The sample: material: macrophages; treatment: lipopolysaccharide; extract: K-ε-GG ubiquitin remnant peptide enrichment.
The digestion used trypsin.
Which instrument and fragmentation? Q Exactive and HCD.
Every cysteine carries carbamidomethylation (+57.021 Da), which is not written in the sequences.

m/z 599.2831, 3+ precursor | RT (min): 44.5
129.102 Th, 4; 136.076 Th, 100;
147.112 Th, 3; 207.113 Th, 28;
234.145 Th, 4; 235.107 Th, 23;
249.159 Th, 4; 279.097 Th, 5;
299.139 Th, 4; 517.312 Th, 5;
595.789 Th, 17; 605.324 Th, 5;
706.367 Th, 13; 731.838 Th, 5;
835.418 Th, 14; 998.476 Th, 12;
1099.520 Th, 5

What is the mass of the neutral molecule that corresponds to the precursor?
1794.827 Da, found by subtracting 1.00728 from the m/z and multiplying the difference by 3.

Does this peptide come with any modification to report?
Yes. Present: a diglycine remnant of ubiquitin on K11.

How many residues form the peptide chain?
14 residues long.

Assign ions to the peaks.
147.112 = y1 +K, 234.145 = y2 +S, 605.324 = y4 +K[+114.0429]E, 706.367 = y5 +T, 835.418 = y6 +E, 998.476 = y7 +Y, 1099.520 = y8 +T, 235.107 = b2 +YA, 129.102 = y1-H2O, 207.113 = a2, 279.097 = int(YD), 136.076 = Imm-Y

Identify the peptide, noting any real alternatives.
YALYDATYETK[+114.0429]ESK (prob. 0.99)

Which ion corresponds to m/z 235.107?
That's b2 at m/z 235.107, in other words the first 2 residues (YA), charge 1+.

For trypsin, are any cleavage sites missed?
Missed cleavages: none.

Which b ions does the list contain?
b2.

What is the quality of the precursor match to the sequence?
The calculated m/z comes out at 599.2843, for an error of -2.1 ppm.